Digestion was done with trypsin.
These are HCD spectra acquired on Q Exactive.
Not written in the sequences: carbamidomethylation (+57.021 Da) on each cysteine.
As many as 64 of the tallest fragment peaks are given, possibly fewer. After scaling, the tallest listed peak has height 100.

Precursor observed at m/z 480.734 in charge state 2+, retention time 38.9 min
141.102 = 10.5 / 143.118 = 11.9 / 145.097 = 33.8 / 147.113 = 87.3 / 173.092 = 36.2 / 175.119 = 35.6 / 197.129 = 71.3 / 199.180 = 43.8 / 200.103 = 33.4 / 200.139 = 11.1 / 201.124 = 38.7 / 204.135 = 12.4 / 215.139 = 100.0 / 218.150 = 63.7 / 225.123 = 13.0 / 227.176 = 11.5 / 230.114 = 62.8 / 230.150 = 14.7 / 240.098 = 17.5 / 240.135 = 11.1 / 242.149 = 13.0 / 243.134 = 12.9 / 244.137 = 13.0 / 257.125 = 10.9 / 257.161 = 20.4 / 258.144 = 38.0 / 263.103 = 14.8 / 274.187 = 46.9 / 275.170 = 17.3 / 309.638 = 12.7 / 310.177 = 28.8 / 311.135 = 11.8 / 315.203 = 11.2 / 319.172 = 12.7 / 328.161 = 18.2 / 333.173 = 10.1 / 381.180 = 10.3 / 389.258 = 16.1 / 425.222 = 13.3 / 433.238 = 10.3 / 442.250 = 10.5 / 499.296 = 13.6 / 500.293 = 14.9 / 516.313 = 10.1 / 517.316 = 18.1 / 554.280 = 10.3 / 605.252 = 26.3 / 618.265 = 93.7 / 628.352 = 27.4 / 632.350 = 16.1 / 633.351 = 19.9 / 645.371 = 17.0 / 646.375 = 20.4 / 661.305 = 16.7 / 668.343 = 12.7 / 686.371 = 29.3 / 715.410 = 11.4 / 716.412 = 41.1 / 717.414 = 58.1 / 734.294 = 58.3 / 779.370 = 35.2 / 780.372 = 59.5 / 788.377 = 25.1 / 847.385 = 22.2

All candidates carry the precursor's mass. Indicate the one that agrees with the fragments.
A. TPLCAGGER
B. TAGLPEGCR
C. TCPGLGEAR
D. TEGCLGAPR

Pick B, TAGLPEGCR. How many b and y ions does each candidate match? 1 for A, 6 for B, 1 for C and 3 for D.

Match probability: 90%
Matched peaks: 145.097 [a2]; 173.092 [b2]; 175.119 [y1]; 230.114 [b3]; 309.638 [y5(2+)]; 618.265 [y5]; 788.377 [y7]